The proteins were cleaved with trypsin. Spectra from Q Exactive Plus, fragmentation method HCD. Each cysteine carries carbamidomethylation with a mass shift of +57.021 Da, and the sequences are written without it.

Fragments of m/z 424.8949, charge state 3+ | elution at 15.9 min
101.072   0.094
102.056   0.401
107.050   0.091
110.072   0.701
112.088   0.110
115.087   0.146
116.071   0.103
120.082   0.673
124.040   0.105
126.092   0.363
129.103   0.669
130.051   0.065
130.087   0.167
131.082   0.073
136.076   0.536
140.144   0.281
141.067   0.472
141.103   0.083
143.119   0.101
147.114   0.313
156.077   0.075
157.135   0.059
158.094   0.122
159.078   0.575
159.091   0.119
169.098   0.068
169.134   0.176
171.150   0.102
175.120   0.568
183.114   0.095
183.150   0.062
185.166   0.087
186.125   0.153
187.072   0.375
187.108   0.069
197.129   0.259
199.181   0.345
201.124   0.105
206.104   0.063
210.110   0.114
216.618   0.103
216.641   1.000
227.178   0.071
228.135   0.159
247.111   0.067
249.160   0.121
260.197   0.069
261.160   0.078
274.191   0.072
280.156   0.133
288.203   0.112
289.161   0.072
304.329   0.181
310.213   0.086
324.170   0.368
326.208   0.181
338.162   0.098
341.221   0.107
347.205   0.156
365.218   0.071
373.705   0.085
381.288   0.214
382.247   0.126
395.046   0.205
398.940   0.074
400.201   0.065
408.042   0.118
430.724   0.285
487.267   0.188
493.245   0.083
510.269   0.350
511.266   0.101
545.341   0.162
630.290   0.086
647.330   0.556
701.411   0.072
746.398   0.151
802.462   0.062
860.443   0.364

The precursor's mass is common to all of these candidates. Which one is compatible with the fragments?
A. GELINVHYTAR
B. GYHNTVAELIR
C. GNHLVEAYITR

A

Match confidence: firm, 99%
What each peak is: 110.072 -> imm. H, 159.078 -> a2, 175.120 -> y1, 647.330 -> y5, 136.076 -> imm. Y, 102.056 -> imm. E, 187.072 -> b2, 324.170 -> y5++, 860.443 -> y7, 510.269 -> y4, 430.724 -> y7++, 487.267 -> y8++, 347.205 -> y3, 746.398 -> y6, 158.094 -> y1-NH3, 112.088 -> imm. R-NH3, 341.221 -> internal LIN, 511.266 -> y4 M+1, 373.705 -> y6++, 493.245 -> y4-NH3, 400.201 -> internal VHY